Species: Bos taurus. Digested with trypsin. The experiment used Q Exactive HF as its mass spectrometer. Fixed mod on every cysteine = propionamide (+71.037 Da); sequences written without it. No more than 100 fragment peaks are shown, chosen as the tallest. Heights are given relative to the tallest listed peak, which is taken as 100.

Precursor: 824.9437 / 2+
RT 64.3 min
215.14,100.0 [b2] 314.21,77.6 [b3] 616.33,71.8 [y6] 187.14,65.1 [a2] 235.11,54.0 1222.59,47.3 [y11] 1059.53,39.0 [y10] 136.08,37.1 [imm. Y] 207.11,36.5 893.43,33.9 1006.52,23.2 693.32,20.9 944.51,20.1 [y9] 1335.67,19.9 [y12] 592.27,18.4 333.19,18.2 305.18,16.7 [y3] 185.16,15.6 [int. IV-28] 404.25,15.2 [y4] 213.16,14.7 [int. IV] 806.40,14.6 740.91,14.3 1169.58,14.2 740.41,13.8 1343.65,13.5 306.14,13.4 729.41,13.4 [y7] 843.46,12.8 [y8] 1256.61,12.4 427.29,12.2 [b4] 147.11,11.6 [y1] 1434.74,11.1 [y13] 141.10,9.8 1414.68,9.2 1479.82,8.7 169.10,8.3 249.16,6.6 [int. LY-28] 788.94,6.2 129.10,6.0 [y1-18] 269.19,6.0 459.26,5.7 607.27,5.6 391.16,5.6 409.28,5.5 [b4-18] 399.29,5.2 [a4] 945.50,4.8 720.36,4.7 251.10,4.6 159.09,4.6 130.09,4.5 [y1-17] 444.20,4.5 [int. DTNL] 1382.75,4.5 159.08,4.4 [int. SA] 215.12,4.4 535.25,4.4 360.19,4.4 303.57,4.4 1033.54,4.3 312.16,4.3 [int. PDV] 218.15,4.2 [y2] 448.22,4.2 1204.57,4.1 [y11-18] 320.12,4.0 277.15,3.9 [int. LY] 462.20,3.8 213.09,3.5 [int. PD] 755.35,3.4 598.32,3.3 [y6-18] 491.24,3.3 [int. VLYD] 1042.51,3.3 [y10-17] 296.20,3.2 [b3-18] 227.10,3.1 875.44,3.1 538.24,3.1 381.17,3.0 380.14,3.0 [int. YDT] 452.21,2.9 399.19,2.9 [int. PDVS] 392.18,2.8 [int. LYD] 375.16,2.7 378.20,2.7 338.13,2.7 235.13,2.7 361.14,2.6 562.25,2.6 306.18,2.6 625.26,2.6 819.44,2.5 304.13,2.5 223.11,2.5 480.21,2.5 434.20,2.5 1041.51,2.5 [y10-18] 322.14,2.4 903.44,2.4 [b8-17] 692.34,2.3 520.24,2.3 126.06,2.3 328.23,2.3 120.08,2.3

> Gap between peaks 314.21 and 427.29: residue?
They sit 113.08 apart, and that matches leucine or isoleucine (L/I) (residue mass 113.08).

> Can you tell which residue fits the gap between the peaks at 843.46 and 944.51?
It works out to 101.05, which fits threonine (T) (residue mass 101.05).

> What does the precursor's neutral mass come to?
1647.873 Da, which is the difference m/z − 1.00728 multiplied by 2.

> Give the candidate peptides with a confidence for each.
TIVLYDTNLPDVSAK [99%]

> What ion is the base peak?
That peak, m/z 215.14, is b2: the first 2 residues (TI), charge 1+.

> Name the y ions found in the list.
y1, y2, y3, y4, y6, y7, y8, y9, y10, y11, y12 and y13.

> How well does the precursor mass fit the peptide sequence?
The calculated m/z equals 824.9433; accordingly, the error equals +0.5 ppm.

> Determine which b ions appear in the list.
b2, b3 and b4.